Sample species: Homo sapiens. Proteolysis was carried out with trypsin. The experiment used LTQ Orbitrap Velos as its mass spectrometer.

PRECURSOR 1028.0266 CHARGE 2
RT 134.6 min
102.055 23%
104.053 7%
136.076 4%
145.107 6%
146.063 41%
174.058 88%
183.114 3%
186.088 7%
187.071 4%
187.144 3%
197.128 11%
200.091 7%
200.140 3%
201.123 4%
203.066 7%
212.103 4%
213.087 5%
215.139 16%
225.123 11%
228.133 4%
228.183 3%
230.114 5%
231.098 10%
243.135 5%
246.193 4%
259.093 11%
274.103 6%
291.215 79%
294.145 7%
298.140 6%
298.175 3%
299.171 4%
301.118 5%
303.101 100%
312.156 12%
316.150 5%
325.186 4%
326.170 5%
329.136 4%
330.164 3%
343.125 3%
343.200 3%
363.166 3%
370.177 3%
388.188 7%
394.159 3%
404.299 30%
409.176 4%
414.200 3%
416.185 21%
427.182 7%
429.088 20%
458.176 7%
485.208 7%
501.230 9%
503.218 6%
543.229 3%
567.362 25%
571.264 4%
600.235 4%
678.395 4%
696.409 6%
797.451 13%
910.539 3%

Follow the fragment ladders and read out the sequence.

The uncharged mass of the precursor at m/z 1028.0266 (2+) is 2054.039 Da.

y series, read from the C-terminus, beginning at water plus a proton (19.018):
y1 291.215: +272.197 = K(+144.10)
y2 404.299: +113.084 = L/I
y3 567.362: +163.063 = Y
y4 696.409: +129.047 = E
y5 797.451: +101.042 = T
y6 910.539: +113.088 = L/I
What remains between the final y ion and the whole peptide (MH+)? 1144.51 = a gap that this step does not resolve

b series, read from the N-terminus, starting from a proton (1.007):
b1 174.058: +173.051 = M with the terminal +42.01
b2 303.101: +129.043 = E
b3 416.185: +113.084 = L/I
b4 503.218: +87.033 = S

Across the two ladders, b 503.218 to the complement of y 910.539: 642.30 = a gap that this step does not resolve

These steps get as far as [Acetyl]-MELS(642.30 Da)LTEYLK[iTRAQ4plex], leaving the gaps open. L = Leu or Ile.

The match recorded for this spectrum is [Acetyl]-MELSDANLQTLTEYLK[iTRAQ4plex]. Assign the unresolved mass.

DANLQT accounts for the 642.30 gap (calc. 642.297).
Its calculated mass is 2054.036 Da, and the precursor gives 2054.039.

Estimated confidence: very high
Ion assignments: 291.215 is y1 | 404.299 is y2 | 567.362 is y3 | 696.409 is y4 | 797.451 is y5 | 910.539 is y6 | 174.058 is b1 | 303.101 is b2 | 416.185 is b3 | 503.218 is b4 | 678.395 is y4-H2O | 485.208 is b4-H2O | 600.235 is b5-H2O | 146.063 is a1 | 388.188 is a3 | 183.114 is int(LS-H2O) | 186.088 is int(AN) | 187.071 is int(DA) | 187.144 is int(TL-CO) | 197.128 is int(TL-H2O) | 200.140 is int(NL-CO) | 201.123 is int(LS) | 203.066 is int(SD) | 212.103 is int(QT-H2O) | 213.087 is int(TE-H2O) | 215.139 is int(TL) | 225.123 is int(EL-H2O) | 228.133 is int(NL) | 230.114 is int(QT) | 231.098 is int(TE) | 243.135 is int(EL) | 274.103 is int(SDA) | 298.140 is int(LSD-H2O) | 299.171 is int(ANL) | 312.156 is int(ELS-H2O) | 316.150 is int(LSD) | 325.186 is int(LQT-H2O) | 330.164 is int(ELS) | 343.200 is int(LQT) | 394.159 is int(TEY) | 414.200 is int(DANL) | 102.055 is imm. E | 104.053 is imm. M | 136.076 is imm. Y